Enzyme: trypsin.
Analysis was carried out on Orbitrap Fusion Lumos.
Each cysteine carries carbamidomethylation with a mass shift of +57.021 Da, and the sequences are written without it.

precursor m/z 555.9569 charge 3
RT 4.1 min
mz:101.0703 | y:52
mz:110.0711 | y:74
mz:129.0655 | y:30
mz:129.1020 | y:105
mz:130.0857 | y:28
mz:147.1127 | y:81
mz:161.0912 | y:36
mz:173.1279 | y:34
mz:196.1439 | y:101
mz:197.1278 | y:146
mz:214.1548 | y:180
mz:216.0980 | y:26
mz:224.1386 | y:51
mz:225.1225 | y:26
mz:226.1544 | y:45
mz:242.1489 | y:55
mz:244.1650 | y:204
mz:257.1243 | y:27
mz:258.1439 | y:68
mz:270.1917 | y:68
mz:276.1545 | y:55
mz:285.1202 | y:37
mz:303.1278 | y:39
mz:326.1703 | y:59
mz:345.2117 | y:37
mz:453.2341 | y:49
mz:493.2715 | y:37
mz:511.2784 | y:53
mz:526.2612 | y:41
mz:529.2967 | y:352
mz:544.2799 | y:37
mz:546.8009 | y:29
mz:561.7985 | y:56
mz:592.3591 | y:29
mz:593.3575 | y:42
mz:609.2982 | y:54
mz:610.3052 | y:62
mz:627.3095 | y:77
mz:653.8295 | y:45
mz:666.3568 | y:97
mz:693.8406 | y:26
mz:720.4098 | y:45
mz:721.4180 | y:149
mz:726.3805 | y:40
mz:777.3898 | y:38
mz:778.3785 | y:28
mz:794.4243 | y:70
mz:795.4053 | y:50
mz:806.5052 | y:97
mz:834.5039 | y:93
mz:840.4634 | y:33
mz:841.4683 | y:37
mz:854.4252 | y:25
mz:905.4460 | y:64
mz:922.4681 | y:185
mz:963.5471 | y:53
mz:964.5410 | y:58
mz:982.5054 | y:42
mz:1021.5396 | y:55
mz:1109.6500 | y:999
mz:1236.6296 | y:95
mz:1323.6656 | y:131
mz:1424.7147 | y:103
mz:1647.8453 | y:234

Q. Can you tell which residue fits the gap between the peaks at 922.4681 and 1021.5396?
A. A gap of 99.0715 fits valine (V), residue mass 99.0684.

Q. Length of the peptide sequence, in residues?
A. A total of 15 residues.

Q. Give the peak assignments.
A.
  101.07 a1
  110.07 H immonium
  129.10 y1-H2O
  130.09 y1-NH3
  147.11 y1
  214.15 a2
  216.10 internal-NT
  224.14 b2-H2O
  225.12 b2-NH3
  226.15 y2-H2O
  242.15 b2
  244.17 y2
  257.12 internal-QQ
  285.12 internal-TSN-H2O
  303.13 internal-TSN
  326.17 b3-NH3
  345.21 y3
  453.23 y8-NH3++
  511.28 y9++
  526.26 b5-H2O
  529.30 y5
  544.28 b5
  561.80 y10++
  609.30 b11-NH3++
  610.31 y11-NH3++
  627.31 b6-H2O
  653.83 y12-NH3++
  666.36 y6
  726.38 b7-H2O
  777.39 y7-NH3
  794.42 y7
  854.43 b8-H2O
  905.45 y8-NH3
  922.47 y8
  982.51 b9-H2O
  1021.54 y9
  1236.63 y11
  1323.67 y12
  1424.71 y13

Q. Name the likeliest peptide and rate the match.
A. QLTSNTVQQHPSTPK
Assignment confidence: almost certain, 99%
Not ruled out: nothing close

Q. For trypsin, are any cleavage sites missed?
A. The peptide contains none.

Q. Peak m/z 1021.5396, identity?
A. m/z 1021.5396 = y9; the last 9 residues (VQQHPSTPK), charge 1+.

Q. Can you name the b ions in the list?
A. b2 and b5.

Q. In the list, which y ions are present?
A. y1, y2, y3, y5, y6, y7, y8, y9, y10, y11, y12 and y13.